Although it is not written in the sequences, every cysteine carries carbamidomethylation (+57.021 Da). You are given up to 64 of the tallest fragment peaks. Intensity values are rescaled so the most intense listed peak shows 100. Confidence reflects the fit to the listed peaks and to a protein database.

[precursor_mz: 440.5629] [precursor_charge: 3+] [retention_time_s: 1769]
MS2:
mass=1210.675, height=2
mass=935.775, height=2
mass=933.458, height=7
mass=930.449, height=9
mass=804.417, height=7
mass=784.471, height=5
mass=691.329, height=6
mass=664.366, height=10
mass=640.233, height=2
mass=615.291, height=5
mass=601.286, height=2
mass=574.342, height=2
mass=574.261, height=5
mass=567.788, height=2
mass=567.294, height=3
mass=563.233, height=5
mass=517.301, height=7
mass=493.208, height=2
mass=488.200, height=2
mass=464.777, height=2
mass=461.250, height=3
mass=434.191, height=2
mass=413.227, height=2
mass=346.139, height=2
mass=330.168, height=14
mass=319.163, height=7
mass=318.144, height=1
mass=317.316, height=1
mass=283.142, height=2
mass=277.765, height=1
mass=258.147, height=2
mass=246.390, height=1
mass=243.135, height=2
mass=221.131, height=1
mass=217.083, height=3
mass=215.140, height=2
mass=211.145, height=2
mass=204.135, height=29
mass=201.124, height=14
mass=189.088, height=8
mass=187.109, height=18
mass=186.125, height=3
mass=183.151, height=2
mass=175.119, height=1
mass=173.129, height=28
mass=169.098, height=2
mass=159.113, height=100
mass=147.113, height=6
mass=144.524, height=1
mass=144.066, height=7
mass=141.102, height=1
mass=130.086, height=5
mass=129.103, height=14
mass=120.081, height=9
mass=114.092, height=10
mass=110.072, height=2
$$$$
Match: SVSLEIKEDDGK
Confidence: 0.99
Modifications: none
Theoretical neutral mass: 1318.6616 Da
Share of listed intensity explained: 70%
Bond coverage: 9 of 11
Order not shown by the fragments: S1-V2, S3-L4
Explained peaks: 147.113 = y1 +K | 204.135 = y2 +G | 319.163 = y3 +D | 434.191 = y4 +D | 563.233 = y5 +E | 691.329 = y6 +K | 804.417 = y7 +I | 933.458 = y8 +E | 567.294 = y10(2+) +SL | 187.109 = b2 +SV | 129.103 = y1-H2O | 130.086 = y1-NH3 | 186.125 = y2-H2O | 169.098 = b2-H2O | 159.113 = a2 | 173.129 = SL-CO internal | 201.124 = SL internal | 215.140 = LE-CO internal | 243.135 = LE internal | 258.147 = KE internal | 330.168 = SLE internal | 488.200 = KEDD internal

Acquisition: The sample was prepared from Homo sapiens. Fragmentation = HCD.